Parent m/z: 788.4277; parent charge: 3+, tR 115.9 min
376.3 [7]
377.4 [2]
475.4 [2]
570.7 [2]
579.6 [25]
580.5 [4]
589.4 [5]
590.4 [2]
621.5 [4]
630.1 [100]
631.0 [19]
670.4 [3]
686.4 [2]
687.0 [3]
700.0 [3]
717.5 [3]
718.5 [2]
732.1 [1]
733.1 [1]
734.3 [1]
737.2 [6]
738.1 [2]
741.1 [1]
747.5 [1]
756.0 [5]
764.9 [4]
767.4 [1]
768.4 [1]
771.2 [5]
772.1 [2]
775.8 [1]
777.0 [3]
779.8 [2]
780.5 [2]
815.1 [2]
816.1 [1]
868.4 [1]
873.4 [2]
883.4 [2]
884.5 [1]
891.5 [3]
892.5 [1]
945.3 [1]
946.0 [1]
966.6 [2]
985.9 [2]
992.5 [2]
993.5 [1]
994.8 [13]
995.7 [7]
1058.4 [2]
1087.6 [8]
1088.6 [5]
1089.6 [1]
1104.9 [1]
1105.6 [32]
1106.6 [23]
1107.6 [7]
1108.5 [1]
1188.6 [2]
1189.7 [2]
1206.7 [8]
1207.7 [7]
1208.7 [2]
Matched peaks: 376.3 [y1 +K(+229.16)] | 475.4 [y2 +V] | 589.4 [y3 +N] | 717.5 [y4 +Q] | 579.6 [y8++] | 630.1 [y9++ +T] | 686.4 [y10++ +I] | 737.2 [y11++ +T] | 891.5 [b8] | 1105.6 [b10 +TI] | 1206.7 [b11 +T] | 994.8 [b18++] | 1087.6 [b10-H2O] | 1188.6 [b11-H2O] | 815.1 [b15-H2O++] | 377.4 [y1 13C] | 590.4 [y3 13C] | 718.5 [y4 13C] | 892.5 [b8 13C] | 1088.6 [b10-H2O 13C] | 1106.6 [b10 13C] | 1189.7 [b11-H2O 13C] | 1207.7 [b11 13C]
Call: FTPSPVDFTITPETLQNVK(+229.16)
P(correct): 99%
Elemental formula: C106[13C]4H172N23[15N]O33 | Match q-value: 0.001 | From protein: Vacuolar protein sorting-associated protein 26C (VPS26C, O14972) | Position in protein: 150-168 | Observed mass: 2362.261 Da

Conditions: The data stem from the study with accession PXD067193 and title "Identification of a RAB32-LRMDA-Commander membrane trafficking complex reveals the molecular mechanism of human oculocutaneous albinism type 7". The sample was prepared from Homo sapiens. The study identifies LRMDA as a Commander (Retriever) binding protein that links Commander to RAB32, and tests its role in melanosome biogenesis and oculocutaneous albinism type 7. GFP-trap interactomes of GFP-LRMDA (wild type and point mutants) versus GFP in RPE1-hTERT cells, and of GFP-VPS26C in MNT1 melanocytes, were quantified with TMT multiplexed proteomics. Sample details: material: GFP-trap pulldown from cultured cells; treatment: GFP-trap pull-down; method: TMT 10plex, high-pH fractionated, SPS-MS3, Proteome Discoverer result file. The peptides result from digestion with trypsin. Peptide fragmentation: CID. Fragment tolerance: 0.5 m/z.